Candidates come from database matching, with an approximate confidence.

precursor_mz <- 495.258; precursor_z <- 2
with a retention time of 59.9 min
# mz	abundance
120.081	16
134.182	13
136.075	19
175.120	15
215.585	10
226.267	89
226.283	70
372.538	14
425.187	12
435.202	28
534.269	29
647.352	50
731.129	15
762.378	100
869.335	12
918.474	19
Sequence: AGVDLVMER, very strong
Molecular formula: C41H72N12O14S
Matched intensity: 47%
Cleavages seen: 6 of 8
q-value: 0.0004
Source protein: DnaJ-like protein (CHLRE_17g701500v5, A0A2K3CNY6)
Species: Chlamydomonas reinhardtii
Observed mass: 988.501 Da
Interpreted peaks: y_1 = 175.120, y_3 = 435.202, y_4 = 534.269, y_5 = 647.352, y_6 = 762.378, y_8 = 918.474

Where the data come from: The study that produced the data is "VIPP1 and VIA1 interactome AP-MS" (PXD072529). Species in the dataset: Synechocystis sp. PCC 6803 and Chlamydomonas reinhardtii. Recorded for this sample: extract: co-immunoprecipitation eluate, in-gel trypsin digest. Cleavage enzyme: trypsin. Method used for fragmentation: HCD.